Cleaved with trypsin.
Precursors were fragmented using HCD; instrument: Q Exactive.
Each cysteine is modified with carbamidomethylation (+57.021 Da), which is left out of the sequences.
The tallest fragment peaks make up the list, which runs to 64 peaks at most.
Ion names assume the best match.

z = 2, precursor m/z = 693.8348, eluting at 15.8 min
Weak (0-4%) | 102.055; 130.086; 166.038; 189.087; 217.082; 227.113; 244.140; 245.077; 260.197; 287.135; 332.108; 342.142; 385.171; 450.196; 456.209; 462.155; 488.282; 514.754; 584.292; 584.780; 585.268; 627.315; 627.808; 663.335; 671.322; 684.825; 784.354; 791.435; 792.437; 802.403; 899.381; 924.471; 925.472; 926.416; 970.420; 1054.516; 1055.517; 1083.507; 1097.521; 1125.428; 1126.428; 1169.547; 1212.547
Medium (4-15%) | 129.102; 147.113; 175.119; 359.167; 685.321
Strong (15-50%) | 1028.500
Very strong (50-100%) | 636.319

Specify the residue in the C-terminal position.
R, arginine.

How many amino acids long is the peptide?
12 amino acid residues.

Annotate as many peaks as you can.
m/z 175.119: y1
m/z 488.282: y4
m/z 802.403: y7
m/z 1028.500: y9
m/z 514.754: y9^2
m/z 636.319: y11^2
m/z 359.167: b3
m/z 585.268: b5
m/z 899.381: b8
m/z 450.196: b8^2
m/z 970.420: b9
m/z 1083.507: b10
m/z 1212.547: b11
m/z 287.135: y2-17
m/z 584.292: y10-17^2
m/z 627.315: y11-18^2
m/z 627.808: y11-17^2
m/z 342.142: b3-17
m/z 1055.517: a10
m/z 684.825: precursor-18^2
m/z 685.321: precursor-17^2
m/z 244.140: internal SR
m/z 102.055: immonium E

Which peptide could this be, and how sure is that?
{"N[Deamidated]SRPEANEALER": "99%"}

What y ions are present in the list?
y1, y4, y7, y9 and y11.

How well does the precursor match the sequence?
The calculated m/z comes out at 693.8340, for an error of +1.1 ppm.